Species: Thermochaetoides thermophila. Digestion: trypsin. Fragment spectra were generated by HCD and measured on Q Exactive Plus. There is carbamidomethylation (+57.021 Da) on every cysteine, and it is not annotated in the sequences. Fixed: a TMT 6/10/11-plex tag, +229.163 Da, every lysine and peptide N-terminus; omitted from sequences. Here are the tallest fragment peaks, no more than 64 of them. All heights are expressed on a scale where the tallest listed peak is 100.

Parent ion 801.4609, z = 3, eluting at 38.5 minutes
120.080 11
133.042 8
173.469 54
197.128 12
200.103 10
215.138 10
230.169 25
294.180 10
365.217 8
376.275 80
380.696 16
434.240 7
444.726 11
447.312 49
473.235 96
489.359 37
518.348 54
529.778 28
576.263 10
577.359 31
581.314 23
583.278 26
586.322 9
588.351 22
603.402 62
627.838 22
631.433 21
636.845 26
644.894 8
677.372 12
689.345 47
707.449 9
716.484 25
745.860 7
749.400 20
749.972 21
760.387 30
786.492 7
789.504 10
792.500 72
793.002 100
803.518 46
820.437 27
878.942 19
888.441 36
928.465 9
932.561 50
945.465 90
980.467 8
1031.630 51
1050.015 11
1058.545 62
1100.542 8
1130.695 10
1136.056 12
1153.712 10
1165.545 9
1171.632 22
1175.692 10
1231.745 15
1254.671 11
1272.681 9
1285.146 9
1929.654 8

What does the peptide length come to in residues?
18 residues in total.

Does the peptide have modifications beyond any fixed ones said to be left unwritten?
Yes. Mods: deamidation on Q13.

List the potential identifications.
CDAIAQGLITVVQ[Deamidated]SLNLK
Estimated probability: 0.99
Alternative assignments: -

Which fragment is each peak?
376.28 y1, 489.36 y2, 603.40 y3, 716.48 y4, 803.52 y5, 932.56 y6, 1031.63 y7, 1130.70 y8, 1231.75 y9, 576.26 b3, 689.35 b4, 760.39 b5, 888.44 b6, 945.47 b7, 1058.55 b8, 1171.63 b9, 1272.68 b10, 786.49 y5-NH3, 1254.67 b10-H2O, 197.13 int. IT-H2O, 200.10 int. AQ, 215.14 int. IT, 133.04 imm. C(cam), 230.17 whole tag

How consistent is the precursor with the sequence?
The m/z should be 801.4625 in theory, so the error is -2.0 ppm.